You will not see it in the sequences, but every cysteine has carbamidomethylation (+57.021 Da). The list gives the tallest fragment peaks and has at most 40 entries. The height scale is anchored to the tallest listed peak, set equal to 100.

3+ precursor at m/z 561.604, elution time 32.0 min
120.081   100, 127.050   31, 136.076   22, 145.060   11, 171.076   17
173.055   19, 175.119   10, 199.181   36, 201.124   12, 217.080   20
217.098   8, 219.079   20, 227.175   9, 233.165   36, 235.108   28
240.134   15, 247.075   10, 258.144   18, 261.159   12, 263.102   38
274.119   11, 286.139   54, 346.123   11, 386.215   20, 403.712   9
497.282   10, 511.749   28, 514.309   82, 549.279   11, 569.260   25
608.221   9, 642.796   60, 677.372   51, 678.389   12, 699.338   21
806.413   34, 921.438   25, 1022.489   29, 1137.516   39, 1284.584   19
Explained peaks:
120.081  immonium F
514.309  y4
642.796  y10^2
286.139  b3
677.372  y5
1137.516  y9
263.102  internal FD
199.181  internal II-28
233.165  internal IF-28
806.413  y6
1022.489  y8
511.749  y8^2
235.108  internal FD-28
921.438  y7
569.260  y9^2
136.076  immonium Y
699.338  y11^2
217.080  internal DT
173.055  b2
1284.584  y10
258.144  a3
261.159  internal IF
145.060  a2
346.123  internal TDE
497.282  y4-17
227.175  internal II
403.712  y6^2
Sequence: GDIIFDTDEYPNRK
Confidence: very strong, 99%
PTMs: none | Molecular formula: C74H111N19O26 | Theoretical neutral mass: 1681.7948 Da | Residues the ladder does not order: G1-D2, P11-K14

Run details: Digestion enzyme: trypsin. The fragmentation method was HCD, and the measurements were made on Q Exactive HF.